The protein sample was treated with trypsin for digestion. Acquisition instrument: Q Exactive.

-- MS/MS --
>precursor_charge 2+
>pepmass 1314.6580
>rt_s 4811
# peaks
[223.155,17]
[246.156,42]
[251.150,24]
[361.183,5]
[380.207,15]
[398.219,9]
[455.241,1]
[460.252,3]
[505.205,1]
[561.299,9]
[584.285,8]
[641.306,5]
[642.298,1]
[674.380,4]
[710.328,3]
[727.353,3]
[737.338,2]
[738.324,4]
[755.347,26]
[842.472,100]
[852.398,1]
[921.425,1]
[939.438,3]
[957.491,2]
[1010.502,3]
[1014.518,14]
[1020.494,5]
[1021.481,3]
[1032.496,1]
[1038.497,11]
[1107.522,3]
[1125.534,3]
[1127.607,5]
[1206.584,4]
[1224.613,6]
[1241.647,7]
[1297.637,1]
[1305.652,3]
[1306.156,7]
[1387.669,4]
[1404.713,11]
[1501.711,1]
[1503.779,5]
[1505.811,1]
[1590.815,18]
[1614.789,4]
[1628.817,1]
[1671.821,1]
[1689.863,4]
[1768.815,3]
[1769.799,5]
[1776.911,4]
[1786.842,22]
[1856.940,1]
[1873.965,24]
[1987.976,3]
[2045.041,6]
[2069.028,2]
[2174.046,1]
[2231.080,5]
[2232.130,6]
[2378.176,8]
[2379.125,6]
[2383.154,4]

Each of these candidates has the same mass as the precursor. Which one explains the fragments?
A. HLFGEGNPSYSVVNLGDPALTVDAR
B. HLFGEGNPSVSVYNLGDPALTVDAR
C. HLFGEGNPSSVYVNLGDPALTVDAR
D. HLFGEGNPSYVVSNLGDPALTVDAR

Best fit: B
Matched b and y ions per candidate: 32 for A, 37 for B, 34 for C and 32 for D.

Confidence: very high
Fragment assignments:
223.155 a2
246.156 y2
251.150 b2
361.183 y3
380.207 b3-18
398.219 b3
455.241 b4
460.252 y4
561.299 y5
584.285 b5
641.306 b6
674.380 y6
727.353 a7
737.338 b7-18
738.324 b7-17
755.347 b7
842.472 y8
852.398 b8
921.425 b9-18
939.438 b9
957.491 y9
1010.502 a10
1014.518 y10
1020.494 b10-18
1021.481 b10-17
1038.497 b10
1107.522 b11-18
1125.534 b11
1127.607 y11
1206.584 b12-18
1224.613 b12
1241.647 y12
1305.652 parent-18^2
1306.156 parent-17^2
1387.669 b13
1404.713 y13
1501.711 b14
1503.779 y14
1590.815 y15
1614.789 b15
1671.821 b16
1689.863 y16
1768.815 b17-18
1769.799 b17-17
1776.911 y17
1786.842 b17
1856.940 y18-17
1873.965 y18
2045.041 y20
2174.046 y21
2231.080 y22
2378.176 y23
2383.154 b23